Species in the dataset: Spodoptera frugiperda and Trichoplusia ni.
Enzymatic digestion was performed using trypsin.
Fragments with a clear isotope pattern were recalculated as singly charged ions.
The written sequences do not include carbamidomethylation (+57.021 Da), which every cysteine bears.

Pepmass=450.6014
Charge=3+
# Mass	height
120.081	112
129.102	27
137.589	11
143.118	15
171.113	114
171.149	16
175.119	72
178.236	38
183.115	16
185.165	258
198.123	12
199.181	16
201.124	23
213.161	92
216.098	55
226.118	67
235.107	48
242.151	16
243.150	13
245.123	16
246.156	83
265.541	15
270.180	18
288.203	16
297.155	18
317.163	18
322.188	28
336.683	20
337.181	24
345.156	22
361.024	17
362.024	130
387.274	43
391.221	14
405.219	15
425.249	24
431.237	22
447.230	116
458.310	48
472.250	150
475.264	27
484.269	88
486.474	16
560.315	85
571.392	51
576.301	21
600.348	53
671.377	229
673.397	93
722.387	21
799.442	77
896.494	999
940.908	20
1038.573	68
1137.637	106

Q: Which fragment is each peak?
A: y1 +R = 175.119 | y2 +A = 246.156 | y4 +PE = 472.250 | y5 +K = 600.348 | y6 +A = 671.377 | y7 +Q = 799.442 | y8 +P = 896.494 | y9++ +A = 484.269 | y10 +A = 1038.573 | y11 +V = 1137.637 | b2 +IV = 213.161 | y7-H2O++ = 391.221 | y9-H2O++ = 475.264 | y11-H2O++ = 560.315 | a2 = 185.165 | internal VA-CO = 143.118 | internal VA = 171.113 | internal PQ-CO = 198.123 | internal PQ = 226.118 | internal VAA = 242.151 | internal VVA = 270.180 | internal APQ = 297.155 | internal PQAK = 425.249

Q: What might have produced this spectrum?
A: IVVAAPQAKPEAR, 99%

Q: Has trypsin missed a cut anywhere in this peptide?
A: No.